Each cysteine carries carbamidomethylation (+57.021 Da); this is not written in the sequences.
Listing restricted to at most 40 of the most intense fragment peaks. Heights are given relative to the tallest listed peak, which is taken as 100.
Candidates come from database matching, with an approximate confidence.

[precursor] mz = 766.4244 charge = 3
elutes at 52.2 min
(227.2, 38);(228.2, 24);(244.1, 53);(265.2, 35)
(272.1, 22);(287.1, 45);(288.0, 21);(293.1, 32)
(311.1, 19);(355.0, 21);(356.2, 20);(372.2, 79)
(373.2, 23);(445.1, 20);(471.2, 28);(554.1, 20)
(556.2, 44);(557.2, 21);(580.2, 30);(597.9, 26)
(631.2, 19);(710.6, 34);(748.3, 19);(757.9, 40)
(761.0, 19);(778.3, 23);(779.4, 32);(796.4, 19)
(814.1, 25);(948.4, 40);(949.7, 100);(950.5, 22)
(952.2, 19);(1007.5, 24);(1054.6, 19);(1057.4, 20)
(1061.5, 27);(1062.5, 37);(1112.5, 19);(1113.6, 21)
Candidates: none found
Observed mass: 2296.251 Da

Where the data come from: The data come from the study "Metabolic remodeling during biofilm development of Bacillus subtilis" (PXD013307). Source organism: Bacillus subtilis subsp. subtilis NCIB 3610 = ATCC 6051 = DSM 10. Conditions of this sample: strain: NCIB 3610; material: pellicle biofilm cells; time: 28 h. Cleavage enzyme: trypsin. Fragmentation by HCD. Fragment masses are of low resolution, good to about 0.5 m/z.